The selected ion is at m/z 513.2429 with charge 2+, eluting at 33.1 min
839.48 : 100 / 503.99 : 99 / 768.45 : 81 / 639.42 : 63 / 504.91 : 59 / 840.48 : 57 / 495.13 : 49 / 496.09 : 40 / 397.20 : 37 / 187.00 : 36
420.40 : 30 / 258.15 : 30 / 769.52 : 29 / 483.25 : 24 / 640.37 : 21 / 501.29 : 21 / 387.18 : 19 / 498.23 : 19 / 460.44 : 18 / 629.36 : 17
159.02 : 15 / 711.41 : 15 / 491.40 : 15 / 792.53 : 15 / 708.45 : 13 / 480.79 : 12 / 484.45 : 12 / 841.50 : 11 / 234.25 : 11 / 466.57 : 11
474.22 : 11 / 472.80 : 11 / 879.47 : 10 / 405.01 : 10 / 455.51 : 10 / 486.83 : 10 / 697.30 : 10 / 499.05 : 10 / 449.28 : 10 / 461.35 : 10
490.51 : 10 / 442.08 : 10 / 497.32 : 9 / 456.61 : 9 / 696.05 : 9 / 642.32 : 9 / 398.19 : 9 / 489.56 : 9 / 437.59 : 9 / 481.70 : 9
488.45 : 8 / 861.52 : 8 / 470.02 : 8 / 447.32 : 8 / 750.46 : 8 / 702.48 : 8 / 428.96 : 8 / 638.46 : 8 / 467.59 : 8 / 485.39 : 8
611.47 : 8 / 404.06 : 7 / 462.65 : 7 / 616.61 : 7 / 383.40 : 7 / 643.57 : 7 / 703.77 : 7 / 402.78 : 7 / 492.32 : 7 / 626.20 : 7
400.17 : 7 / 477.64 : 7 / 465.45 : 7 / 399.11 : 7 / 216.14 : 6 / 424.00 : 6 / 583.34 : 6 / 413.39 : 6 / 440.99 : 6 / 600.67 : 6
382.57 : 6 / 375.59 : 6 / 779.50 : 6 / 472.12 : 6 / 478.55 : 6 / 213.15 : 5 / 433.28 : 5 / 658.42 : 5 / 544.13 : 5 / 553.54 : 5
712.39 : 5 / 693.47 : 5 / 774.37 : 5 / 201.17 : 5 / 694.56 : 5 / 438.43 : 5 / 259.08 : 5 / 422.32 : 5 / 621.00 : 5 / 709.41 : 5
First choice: DAAEEIYSK
Estimated probability: 99%
Mods: none; Calculated monoisotopic mass: 1024.4713 Da; Intensity explained: 47%; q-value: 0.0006; Order taken from the database: D1-A2, E5-I6
Fragment matches: b2 187.00 | y2 234.25 | b3 258.15 | b4 387.18 | y3 397.20 | y3 iso1 398.19 | y7++ 420.40 | b5-H2O 498.23 | precursor-H2O++ 503.99 | b6 629.36 | y5 639.42 | y5 iso1 640.37 | y6-H2O 750.46 | y6 768.45 | y6 iso1 769.52 | b7-H2O 774.37 | b7 792.53 | y7 839.48 | y7 iso1 840.48 | b8-H2O 861.52 | b8 879.47

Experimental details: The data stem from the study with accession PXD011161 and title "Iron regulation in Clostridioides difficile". The sample was sourced from Clostridioides difficile 050-P50-2011. Cells lysed by sonication in urea/thiourea/CHAPS buffer, acetone precipitation, SDS-PAGE with lanes cut into 10 slices, in-gel trypsin digestion; nanoLC (self-packed C18, 80 min acetic acid/acetonitrile gradient) on an Orbitrap Elite. Conditions of this sample: material: cells (cytoplasmic proteome); genotype: wild type; treatment: low iron; dose: 0.2 µM iron; time: exponential growth phase; medium: Clostridium difficile minimal medium (CDMM). The peptides come from proteins digested with trypsin. Measured on LTQ Orbitrap Elite (CID). Fragment m/z values are accurate only to about 0.5.